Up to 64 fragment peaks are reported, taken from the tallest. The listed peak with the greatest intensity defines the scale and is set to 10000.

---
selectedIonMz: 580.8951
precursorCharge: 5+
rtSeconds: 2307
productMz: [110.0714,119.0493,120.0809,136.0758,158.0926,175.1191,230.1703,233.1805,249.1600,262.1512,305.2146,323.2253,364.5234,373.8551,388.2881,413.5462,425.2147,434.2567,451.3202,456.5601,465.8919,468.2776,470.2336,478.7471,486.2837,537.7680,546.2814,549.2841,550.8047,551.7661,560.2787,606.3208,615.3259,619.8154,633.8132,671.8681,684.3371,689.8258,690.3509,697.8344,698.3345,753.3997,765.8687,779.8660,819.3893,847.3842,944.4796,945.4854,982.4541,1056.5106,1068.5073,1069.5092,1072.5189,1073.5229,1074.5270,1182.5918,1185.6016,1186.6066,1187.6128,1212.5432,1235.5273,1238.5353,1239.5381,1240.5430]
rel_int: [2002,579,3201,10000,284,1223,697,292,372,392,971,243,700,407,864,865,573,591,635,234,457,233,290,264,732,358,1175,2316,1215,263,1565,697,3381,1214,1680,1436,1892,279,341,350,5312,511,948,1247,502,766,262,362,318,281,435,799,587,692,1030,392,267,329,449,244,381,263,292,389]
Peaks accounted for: 175.1191 (y(1) +R), 262.1512 (y(2) +S), 425.2147 (y(3) +Y), 486.2837 (y(5)++ +NK[TMTpro]), 550.8047 (y(6)++ +E), 615.3259 (y(7)++ +E), 671.8681 (y(8)++ +I), 753.3997 (y(9)++ +Y), 434.2567 (b(1) +[TMTpro]-E), 549.2841 (b(2) +D), 478.7471 (b(6)++), 560.2787 (b(7)++ +Y), 373.8551 (b(7)+++), 633.8132 (b(8)++ +F), 698.3345 (b(9)++ +E), 465.8919 (b(9)+++), 779.8660 (b(10)++ +Y), 158.0926 (y(1)-NH3), 606.3208 (y(7)-H2O++), 470.2336 (b(6)-NH3++), 551.7661 (b(7)-NH3++), 689.8258 (b(9)-NH3++), 110.0714 (H immonium), 120.0809 (F immonium), 136.0758 (Y immonium), 305.2146 (intact tag)
Possible identities:
1. [TMTpro]-EDHGRGYFEYIEENK[TMTpro]YSR (confidence 99%)
Modified residues: a TMTpro tag on the N-terminus and a TMTpro tag on K15 | Chemical formula: C117[13C]14H192N30[15N]4O40 | Calculated monoisotopic mass: 2899.4386 Da | Precursor error: +0.2 ppm | Matched intensity: 66% | Backbone bonds with an ion: 13 of 17 | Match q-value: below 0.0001 | Protein's organism: Homo sapiens | Measured neutral mass: 2899.439 Da

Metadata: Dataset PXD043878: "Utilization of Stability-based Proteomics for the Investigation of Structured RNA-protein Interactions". The sample was sourced from Homo sapiens. Experimental condition: strain: LNCaP; material: nuclear lysate. Enzyme: trypsin. Instrument used: Orbitrap Exploris 480. Fragmentation used: HCD.